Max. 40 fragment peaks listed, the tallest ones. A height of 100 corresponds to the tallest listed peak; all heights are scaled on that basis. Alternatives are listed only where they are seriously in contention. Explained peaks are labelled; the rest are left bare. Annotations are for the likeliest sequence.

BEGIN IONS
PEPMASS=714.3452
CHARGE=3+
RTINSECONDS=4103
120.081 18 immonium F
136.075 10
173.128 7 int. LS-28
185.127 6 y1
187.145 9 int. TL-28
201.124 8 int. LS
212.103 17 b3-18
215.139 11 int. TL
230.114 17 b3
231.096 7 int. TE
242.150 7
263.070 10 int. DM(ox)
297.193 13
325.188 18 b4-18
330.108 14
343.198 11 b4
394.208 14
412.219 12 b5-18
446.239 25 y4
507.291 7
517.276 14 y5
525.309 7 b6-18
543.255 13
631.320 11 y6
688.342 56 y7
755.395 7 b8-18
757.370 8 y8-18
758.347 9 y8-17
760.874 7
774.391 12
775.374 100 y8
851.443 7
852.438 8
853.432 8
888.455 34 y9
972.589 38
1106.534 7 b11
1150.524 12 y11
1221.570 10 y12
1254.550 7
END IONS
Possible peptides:
- AGTLSITEFADM(ox)LSGNAGGFR(+10), probability 0.99
Mods: oxidation on M12 and a heavy SILAC label on R21
Chemical formula: C85[13C]6H143N21[15N]4O32S
Monoisotopic mass: 2140.0134 Da
Precursor error: +0.2 ppm
Intensity explained: 73%
Cleavages seen: 12 of 20
Source protein: Plectin (PLEC, Q15149)
Protein's organism: Homo sapiens

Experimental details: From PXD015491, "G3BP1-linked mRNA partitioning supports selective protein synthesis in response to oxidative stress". Sampled organism(s): Homo sapiens. The study asks how the stress granule nucleator G3BP1 partitions mRNAs and proteins under arsenite-induced oxidative stress in prostate cancer PC-3 cells. For proteomics, APEX proximity labelling compared heavy SILAC cells expressing APEX-G3BP1 with light SILAC cells expressing empty APEX vector, with or without arsenite. Biotinylated proteins were pulled down with streptavidin and the light and heavy samples were mixed per run. Sample details: strain: PC-3; material: cells; extract: streptavidin pull-down of APEX-biotinylated proteins; silac mix: light empty-vector APEX control and heavy APEX-G3BP1. For digestion, trypsin was used. Instrument: Orbitrap Fusion Lumos (fragmentation by HCD).